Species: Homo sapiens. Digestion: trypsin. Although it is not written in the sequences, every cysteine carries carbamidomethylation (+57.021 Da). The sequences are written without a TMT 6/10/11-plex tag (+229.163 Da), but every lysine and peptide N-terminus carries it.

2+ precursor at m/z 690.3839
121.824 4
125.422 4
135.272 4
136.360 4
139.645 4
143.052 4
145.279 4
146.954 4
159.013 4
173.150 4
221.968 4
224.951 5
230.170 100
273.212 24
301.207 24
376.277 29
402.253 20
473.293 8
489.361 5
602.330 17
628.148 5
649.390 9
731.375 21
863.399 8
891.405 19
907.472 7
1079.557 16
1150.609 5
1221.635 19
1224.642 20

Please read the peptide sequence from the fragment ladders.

The neutral mass of the precursor (m/z 690.3839, 2+) is 1378.753 Da.

y ions in order from the C-terminus, measured from water plus a proton (19.018):
y1 376.277: +357.259 = K(+229.16)
y2 489.361: +113.084 = L/I
y3 649.390: +160.029 = C(+57.02)
y5 907.472: +258.082 = perhaps E + E
y7 1079.557: +172.085 = perhaps A + T (order unknown)
Interval from the last y ion to the full peptide (MH+): 300.20 = A with the terminal +229.16

The b ions, taken from the N-terminus, build up from a proton (1.007):
b1 301.207: +300.200 = A with the terminal +229.16
b2 402.253: +101.046 = T
b3 473.293: +71.040 = A
b4 602.330: +129.037 = E
b5 731.375: +129.045 = E
b6 891.405: +160.030 = C(+57.02)
Final b -> MH+ less water: 470.34 = perhaps K(+229.16) + L/I (order unknown)

Result: ATAEECLK, 1378.753 Da (calculated). The mass differences alone cannot distinguish L from I.

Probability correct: 0.99
Fragment assignments: whole tag (230.170), a1 (273.212), b1 (301.207), y1 (376.277), b2 (402.253), b3 (473.293), y2 (489.361), b4 (602.330), y3 (649.390), b5 (731.375), b6 (891.405), y5 (907.472), y7 (1079.557)